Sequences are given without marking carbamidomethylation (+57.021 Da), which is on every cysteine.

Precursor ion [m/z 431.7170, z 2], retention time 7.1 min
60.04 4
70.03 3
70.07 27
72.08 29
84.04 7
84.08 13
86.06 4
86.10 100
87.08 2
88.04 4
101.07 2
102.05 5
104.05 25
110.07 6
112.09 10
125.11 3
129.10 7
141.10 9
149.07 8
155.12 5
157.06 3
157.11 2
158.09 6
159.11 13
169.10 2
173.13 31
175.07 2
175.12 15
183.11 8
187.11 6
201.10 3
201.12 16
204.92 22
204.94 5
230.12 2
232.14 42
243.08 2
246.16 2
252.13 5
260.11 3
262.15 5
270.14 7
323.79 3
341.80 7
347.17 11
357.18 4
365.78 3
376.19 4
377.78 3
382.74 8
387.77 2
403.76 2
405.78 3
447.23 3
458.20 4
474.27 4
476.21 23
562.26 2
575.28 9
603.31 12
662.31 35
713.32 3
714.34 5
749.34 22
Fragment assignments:
m/z 175.12: y1
m/z 232.14: y2
m/z 347.17: y3
m/z 476.21: y4
m/z 575.28: y5
m/z 662.31: y6
m/z 749.34: y7
m/z 201.12: b2
m/z 157.11: y1-H2O
m/z 158.09: y1-NH3
m/z 458.20: y4-H2O
m/z 183.11: b2-H2O
m/z 270.14: b3-H2O
m/z 173.13: a2
m/z 157.06: SS-H2O internal
m/z 159.11: SV-CO internal
m/z 169.10: SV-H2O internal
m/z 175.07: SS internal
m/z 187.11: SV internal
m/z 60.04: S immonium
m/z 72.08: V immonium
m/z 84.04: E-H2O immonium
m/z 86.10: L/I immonium
m/z 88.04: D immonium
m/z 102.05: E immonium
m/z 112.09: R-NH3 immonium
Peptide matches:
- LSSVEDGR, 0.99
Formula: C34H59N11O15
Monoisotopic mass: 861.4192 Da
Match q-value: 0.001
Species: Mus musculus
Observed mass: 861.419 Da
Residues the ladder does not order: none

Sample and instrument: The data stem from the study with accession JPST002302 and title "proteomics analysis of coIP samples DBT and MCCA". The sample originates from Mus musculus. Conditions of this sample: genotype: wild type; treatment: anti-DBT antibody pull-down. Proteolysis: trypsin. Spectra were acquired by HCD fragmentation; the instrument was Q Exactive.